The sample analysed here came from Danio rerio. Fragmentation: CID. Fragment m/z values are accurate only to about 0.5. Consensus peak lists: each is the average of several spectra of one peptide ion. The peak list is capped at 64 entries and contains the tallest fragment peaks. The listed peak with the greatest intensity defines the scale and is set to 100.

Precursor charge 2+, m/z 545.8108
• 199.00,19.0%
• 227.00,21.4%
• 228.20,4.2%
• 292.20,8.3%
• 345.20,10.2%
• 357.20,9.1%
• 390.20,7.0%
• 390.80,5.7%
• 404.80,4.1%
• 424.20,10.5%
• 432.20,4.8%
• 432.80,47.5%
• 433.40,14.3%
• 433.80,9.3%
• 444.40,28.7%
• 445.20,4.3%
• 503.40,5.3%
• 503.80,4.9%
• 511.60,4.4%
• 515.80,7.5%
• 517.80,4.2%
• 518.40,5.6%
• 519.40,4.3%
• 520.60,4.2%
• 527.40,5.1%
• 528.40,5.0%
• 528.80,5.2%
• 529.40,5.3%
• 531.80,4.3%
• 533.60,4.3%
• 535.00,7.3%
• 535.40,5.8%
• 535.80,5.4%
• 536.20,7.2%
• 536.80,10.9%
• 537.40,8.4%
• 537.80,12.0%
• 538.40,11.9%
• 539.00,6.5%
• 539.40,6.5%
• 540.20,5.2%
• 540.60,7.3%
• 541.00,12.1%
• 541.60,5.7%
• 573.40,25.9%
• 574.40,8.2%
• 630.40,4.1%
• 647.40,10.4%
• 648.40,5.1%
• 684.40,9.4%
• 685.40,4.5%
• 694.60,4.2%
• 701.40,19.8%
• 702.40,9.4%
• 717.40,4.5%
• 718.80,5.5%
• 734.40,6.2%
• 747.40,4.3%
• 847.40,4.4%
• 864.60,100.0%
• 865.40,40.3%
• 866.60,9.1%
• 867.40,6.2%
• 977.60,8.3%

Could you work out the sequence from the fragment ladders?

Precursor: m/z 545.8108; charge: 2+; neutral mass: 1089.607 Da.

Series: y; read from: C-terminus; start: water plus a proton (19.018):
y? 357.20: +338.18 = a gap (residues unknown)
y? 444.40: +87.20 = S
y? 573.40: +129.00 = E
y? 701.40: +128.00 = K/Q
y? 864.60: +163.20 = Y
y? 977.60: +113.00 = L/I
Spacing between the final y ion and MH+: 113.01 = L/I

Here is the b series, read from the N-terminus and starting from a proton (1.007):
b2 227.00: +225.99 = tentatively E + P, or L/I + L/I, order unknown
b3 390.20: +163.20 = Y
b4 518.40: +128.20 = K/Q
b5 647.40: +129.00 = E
b6 734.40: +87.00 = S
Interval from the last b ion to the full peptide (MH+ less H2O): 338.20 = a gap (residues unknown)

Reading, N- to C-terminus: LLY(K/Q)ES[gap 338.18] (unresolved stretches are given as masses). I and L are not distinguished.

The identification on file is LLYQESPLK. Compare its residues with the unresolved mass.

Gap 338.18 -> PLK (338.232)
Whole peptide: calculated 1089.607 Da, measured 1089.607.

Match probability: 0.99
Labelled peaks:
357.20,y3 +PLK
444.40,y4 +S
573.40,y5 +E
701.40,y6 +Q
864.60,y7 +Y
432.80,y7^2
977.60,y8 +L
227.00,b2 +LL
390.20,b3 +Y
518.40,b4 +Q
647.40,b5 +E
734.40,b6 +S
684.40,y6-17
847.40,y7-17
630.40,b5-17
717.40,b6-17
536.80,precursor-18^2
445.20,y4+i
574.40,y5+i
648.40,b5+i
685.40,y6-17+i
702.40,y6+i
865.40,y7+i